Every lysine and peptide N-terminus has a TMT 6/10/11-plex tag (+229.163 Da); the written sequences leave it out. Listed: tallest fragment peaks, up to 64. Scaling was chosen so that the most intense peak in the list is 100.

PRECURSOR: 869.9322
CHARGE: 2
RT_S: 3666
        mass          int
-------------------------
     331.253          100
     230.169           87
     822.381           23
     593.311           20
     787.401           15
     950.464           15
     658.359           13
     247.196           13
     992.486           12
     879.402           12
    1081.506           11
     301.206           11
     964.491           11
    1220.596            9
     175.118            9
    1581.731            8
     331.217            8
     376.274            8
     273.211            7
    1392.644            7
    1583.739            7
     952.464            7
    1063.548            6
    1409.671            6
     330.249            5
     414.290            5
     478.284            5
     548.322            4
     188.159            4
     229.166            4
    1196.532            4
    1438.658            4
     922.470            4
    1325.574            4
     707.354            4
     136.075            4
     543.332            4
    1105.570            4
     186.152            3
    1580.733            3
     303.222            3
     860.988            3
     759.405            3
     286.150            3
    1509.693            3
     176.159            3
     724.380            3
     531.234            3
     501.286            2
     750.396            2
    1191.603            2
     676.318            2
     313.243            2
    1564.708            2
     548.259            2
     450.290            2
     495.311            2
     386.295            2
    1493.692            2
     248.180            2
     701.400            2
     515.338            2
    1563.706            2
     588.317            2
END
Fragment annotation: 136.08 imm(Y), 175.12 y1, 230.17 cleaved tag, 273.21 a1, 286.15 y2-NH3, 301.21 b1, 386.30 a2, 414.29 b2, 515.34 a3, 531.23 y4-NH3, 543.33 b3, 548.26 y4, 658.36 b4, 676.32 y5, 759.41 a5, 787.40 b5, 922.47 a6, 950.46 b6, 952.46 y7, 1063.55 b7, 1081.51 y8, 1191.60 b8, 1196.53 y9, 1325.57 y10, 1438.66 y11
Ranking:
#1 ALEDEYLQNMQR | confident
Modified residues: only the fixed ones
Theoretical neutral mass: 1737.8559 Da
Intensity explained: 42%
Protein: Exocyst complex component 3 (Sec6, Q9V8K2)
Location: 379-390

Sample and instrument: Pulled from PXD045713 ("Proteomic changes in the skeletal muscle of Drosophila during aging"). Taxon: Drosophila melanogaster. Sample conditions: run type: fraction series; strain: w1118; material: thorax (skeletal muscle), male; mixed conditions: age 1 week and 8 weeks; fraction: 5. Proteins were proteolysed with trypsin. Instrument used: Orbitrap Fusion. Fragmentation used: HCD.